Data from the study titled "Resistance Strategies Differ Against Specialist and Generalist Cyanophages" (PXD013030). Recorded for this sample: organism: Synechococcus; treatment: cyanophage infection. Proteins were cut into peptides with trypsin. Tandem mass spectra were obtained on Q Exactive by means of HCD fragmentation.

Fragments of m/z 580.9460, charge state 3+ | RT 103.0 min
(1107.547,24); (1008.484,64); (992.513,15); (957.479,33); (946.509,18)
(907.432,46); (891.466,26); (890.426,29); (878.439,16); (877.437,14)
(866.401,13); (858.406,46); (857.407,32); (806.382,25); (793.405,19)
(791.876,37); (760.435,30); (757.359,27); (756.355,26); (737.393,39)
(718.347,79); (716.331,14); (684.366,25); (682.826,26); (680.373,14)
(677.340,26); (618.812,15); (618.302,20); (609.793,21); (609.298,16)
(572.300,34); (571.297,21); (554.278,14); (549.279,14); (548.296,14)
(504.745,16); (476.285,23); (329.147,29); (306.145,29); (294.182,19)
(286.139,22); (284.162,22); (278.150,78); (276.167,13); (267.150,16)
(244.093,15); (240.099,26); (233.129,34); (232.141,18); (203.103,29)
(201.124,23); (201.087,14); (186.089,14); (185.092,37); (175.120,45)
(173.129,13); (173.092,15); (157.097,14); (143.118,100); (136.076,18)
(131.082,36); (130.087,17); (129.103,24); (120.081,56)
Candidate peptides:
1) (+57.02)-TFAEQVTTEEMNKR (low, 55%)
Assigned peaks: 120.081 = F immonium, 131.082 = a1, 175.120 = y1, 278.150 = a2, 306.145 = b2, 329.147 = int. AEQ, 504.745 = y8++, 548.296 = y4, 554.278 = y9++, 609.298 = y10-H2O++, 609.793 = y10-NH3++, 618.302 = y10++, 677.340 = y5, 682.826 = y11++, 716.331 = b6-NH3, 718.347 = y12++, 791.876 = y13++, 806.382 = y6, 907.432 = y7, 1008.484 = y8, 1107.547 = y9